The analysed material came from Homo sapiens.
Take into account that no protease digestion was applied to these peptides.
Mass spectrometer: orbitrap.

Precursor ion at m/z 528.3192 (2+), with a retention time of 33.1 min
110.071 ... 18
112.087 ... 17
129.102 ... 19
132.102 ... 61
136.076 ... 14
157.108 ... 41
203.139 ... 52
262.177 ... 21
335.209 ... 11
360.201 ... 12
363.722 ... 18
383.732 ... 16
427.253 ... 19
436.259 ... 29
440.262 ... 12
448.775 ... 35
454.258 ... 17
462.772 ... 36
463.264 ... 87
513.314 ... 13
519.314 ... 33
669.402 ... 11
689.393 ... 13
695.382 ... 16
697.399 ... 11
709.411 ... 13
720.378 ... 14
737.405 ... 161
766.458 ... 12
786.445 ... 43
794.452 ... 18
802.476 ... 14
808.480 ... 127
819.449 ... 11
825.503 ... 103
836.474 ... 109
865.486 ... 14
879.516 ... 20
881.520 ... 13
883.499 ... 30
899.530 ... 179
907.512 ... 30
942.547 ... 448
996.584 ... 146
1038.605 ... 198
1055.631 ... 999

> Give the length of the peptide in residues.
10 residues long.

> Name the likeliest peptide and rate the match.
{"RPLRSSGVAL": 0.99}

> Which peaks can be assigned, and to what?
112.087 [immonium R-NH3], 132.102 [y1], 203.139 [y2], 427.253 [b8 2+], 454.258 [b9-NH3 2+], 462.772 [b9 2+], 519.314 [prec-H2O 2+], 689.393 [y7], 737.405 [b7-NH3], 802.476 [y8], 836.474 [b8-NH3], 881.520 [y9-H2O], 899.530 [y9], 907.512 [b9-NH3], 1055.631 [prec]

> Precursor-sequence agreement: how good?
Error in ppm: -0.8 (calculated m/z 528.3196).

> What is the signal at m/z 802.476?
The signal at m/z 802.476 corresponds to y8, namely the last 8 residues (LRSSGVAL), charge 1+.

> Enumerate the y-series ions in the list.
y1, y2, y7, y8 and y9.

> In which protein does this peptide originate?
Protein transport protein Sec23A (SEC23A, Q15436), residues 259 to 268.